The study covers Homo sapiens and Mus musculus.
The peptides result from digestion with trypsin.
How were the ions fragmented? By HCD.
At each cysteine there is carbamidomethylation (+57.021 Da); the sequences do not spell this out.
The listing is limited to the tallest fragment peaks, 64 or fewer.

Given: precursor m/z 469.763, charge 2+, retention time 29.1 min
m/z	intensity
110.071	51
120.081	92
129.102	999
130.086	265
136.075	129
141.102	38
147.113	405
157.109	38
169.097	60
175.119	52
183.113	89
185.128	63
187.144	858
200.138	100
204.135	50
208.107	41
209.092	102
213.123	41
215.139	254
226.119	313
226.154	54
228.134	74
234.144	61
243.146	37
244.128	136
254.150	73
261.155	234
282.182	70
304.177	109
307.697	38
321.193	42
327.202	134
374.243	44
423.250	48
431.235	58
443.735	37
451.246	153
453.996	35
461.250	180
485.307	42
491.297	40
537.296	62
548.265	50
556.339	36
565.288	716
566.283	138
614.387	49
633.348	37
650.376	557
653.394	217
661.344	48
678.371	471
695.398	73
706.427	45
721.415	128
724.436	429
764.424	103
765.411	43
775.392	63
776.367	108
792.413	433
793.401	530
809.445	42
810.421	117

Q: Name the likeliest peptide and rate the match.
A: RFFNLNK
Conf.: firm, 99%
Alternative assignments: none

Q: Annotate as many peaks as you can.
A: 147.113 [y1], 261.155 [y2], 374.243 [y3], 304.177 [b2], 451.246 [b3], 565.288 [b4], 678.371 [b5], 792.413 [b6], 129.102 [y1-H2O], 130.086 [y1-NH3], 243.146 [y2-H2O], 244.128 [y2-NH3], 548.265 [b4-NH3], 661.344 [b5-NH3], 775.392 [b6-NH3], 423.250 [a3], 537.296 [a4], 650.376 [a5], 764.424 [a6], 461.250 [precursor-NH3 2+], 120.081 [immonium F]

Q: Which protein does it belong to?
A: Cytoplasmic aconitate hydratase (Aco1, P28271, Mus musculus), residues 20 to 26.

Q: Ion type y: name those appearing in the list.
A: y1, y2 and y3.

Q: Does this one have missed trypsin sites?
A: Total missed: 1 (after R1).

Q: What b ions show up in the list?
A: b2, b3, b4, b5 and b6.